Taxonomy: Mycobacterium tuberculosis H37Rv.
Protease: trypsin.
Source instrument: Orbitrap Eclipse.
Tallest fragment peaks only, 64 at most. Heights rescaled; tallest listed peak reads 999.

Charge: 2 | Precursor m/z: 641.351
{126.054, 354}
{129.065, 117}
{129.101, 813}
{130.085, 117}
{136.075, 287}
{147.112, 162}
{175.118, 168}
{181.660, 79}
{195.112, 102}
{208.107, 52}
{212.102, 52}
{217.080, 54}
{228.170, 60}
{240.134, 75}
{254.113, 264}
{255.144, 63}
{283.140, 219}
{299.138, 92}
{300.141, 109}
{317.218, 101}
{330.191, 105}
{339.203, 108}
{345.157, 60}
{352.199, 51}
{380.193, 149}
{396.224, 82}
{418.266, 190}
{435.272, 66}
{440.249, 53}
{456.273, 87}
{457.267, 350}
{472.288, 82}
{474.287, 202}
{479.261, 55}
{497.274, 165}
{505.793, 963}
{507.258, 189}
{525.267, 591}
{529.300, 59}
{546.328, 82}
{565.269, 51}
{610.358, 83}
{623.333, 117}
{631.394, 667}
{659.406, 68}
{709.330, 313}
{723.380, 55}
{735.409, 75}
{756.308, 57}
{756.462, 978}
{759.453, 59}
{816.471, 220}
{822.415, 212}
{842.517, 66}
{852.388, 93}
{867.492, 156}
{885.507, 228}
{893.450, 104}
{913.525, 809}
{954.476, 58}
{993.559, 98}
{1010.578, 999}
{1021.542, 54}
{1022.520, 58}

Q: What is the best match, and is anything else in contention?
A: (ac)-TQPPGQPVFIR
Estimated confidence: 0.99
Could also be: none found

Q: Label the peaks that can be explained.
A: y1 at 175.118, b2-H2O at 254.113, int PGQ at 283.140, int QPPG at 380.193, y3 at 435.272, y8 2+ at 457.267, int PGQPV at 479.261, y9 2+ at 505.793, y5 at 631.394, y6 at 759.453, y7 at 816.471, y8 at 913.525, y9-NH3 at 993.559, y9 at 1010.578

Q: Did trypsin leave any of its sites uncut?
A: No.